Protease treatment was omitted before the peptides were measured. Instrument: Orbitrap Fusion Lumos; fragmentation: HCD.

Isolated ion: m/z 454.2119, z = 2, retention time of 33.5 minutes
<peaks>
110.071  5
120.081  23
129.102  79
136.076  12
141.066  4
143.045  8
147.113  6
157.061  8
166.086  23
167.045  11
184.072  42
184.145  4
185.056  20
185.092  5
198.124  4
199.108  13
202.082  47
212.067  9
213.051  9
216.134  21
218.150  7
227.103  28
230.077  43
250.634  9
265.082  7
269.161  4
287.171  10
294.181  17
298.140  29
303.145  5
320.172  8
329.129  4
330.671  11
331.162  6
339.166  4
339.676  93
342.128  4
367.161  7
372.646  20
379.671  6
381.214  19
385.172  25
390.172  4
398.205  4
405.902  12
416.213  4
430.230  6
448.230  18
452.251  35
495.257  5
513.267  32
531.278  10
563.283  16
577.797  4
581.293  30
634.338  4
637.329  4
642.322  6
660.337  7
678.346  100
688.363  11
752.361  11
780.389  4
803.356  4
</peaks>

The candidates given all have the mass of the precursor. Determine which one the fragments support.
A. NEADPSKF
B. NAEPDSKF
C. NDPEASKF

The answer is C, NDPEASKF. Matching the b and y ions to the spectrum gives 3 for A, 3 for B and 8 for C.

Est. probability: 0.99
Identified fragments: y1 (166.086) | y2 (294.181) | y3 (381.214) | y4 (452.251) | y5 (581.293) | y6 (678.346) | y6²⁺ (339.676) | b2 (230.077) | y5-H2O (563.283) | y6-H2O (660.337) | y6-H2O²⁺ (330.671) | y6-NH3²⁺ (331.162) | b2-H2O (212.067) | b2-NH3 (213.051) | a2 (202.082) | internal-SK-H2O (198.124) | internal-PE-CO (199.108) | internal-SK (216.134) | internal-PE (227.103) | internal-ASK-H2O (269.161) | internal-ASK (287.171) | internal-PEA (298.140) | internal-DPE (342.128) | internal-PEAS (385.172) | internal-EASK (416.213) | internal-PEASK (513.267) | imm(F) (120.081)